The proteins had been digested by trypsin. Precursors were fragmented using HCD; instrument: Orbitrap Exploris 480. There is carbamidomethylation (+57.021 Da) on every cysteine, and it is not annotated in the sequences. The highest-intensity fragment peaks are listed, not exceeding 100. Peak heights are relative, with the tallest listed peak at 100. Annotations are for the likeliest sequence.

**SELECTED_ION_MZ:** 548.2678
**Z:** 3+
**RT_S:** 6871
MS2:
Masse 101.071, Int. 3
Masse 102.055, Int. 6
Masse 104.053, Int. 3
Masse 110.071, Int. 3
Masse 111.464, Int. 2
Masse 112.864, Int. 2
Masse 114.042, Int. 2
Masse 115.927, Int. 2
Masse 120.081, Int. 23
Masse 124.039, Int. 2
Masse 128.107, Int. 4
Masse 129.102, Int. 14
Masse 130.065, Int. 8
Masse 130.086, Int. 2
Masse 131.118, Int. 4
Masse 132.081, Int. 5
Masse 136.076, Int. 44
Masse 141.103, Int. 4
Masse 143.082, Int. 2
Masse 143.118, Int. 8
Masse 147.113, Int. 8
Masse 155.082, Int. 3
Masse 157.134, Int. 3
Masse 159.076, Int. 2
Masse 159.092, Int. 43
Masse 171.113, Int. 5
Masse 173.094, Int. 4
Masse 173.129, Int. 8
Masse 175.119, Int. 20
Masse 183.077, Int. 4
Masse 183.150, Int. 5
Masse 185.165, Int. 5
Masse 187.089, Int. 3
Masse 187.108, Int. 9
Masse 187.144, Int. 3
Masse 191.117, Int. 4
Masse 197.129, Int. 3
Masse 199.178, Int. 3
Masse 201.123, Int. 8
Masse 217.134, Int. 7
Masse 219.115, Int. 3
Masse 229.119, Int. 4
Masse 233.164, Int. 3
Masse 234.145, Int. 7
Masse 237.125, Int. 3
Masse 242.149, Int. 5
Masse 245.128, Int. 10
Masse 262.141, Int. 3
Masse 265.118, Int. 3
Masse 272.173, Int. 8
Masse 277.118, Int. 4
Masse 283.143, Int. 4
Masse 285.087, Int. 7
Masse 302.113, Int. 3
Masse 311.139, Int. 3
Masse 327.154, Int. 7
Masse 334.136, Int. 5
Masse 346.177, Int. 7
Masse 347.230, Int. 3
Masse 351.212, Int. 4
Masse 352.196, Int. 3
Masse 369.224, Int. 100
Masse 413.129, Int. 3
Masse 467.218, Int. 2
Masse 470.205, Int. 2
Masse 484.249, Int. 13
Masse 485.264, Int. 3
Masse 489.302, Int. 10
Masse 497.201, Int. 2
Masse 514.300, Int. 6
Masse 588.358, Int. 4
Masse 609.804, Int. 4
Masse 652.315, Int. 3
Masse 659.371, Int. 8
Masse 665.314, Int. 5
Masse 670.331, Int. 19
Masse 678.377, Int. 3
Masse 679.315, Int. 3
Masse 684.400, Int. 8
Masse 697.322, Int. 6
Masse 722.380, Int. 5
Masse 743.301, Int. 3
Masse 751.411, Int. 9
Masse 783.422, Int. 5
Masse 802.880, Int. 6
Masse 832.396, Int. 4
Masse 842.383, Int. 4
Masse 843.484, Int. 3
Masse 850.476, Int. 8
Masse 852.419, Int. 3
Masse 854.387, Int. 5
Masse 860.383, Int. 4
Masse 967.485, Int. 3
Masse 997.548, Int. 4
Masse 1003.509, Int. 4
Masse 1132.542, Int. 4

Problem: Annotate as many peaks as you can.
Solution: y1 +R = 175.12, y2 +P = 272.17, y3 +P = 369.22, y4 +D = 484.25, y5 +W = 670.33, y6 +L = 783.42, y8 +GY = 1003.51, y9 +E = 1132.54, b2 +VT = 201.12, b6 = 697.32, b7 +Y = 860.38, y3-H2O = 351.21, y3-NH3 = 352.20, y5-H2O = 652.32, y5-NH3++ = 327.15, b3-H2O = 346.18, b6-H2O = 679.32, a2 = 173.13, int(TY-CO) = 237.13, int(TY) = 265.12, int(FE) = 277.12, int(YF-CO) = 283.14, int(WD) = 302.11, int(YF) = 311.14, int(YFEG) = 497.20, imm. E = 102.06, imm. F = 120.08, imm. Y = 136.08, imm. W = 159.09

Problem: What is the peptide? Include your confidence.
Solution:
  VTYFEGYLWDPPR, probability 99%

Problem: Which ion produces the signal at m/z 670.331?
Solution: At m/z 670.331 the ion is y5, which denotes the last 5 residues (WDPPR), charge 1+.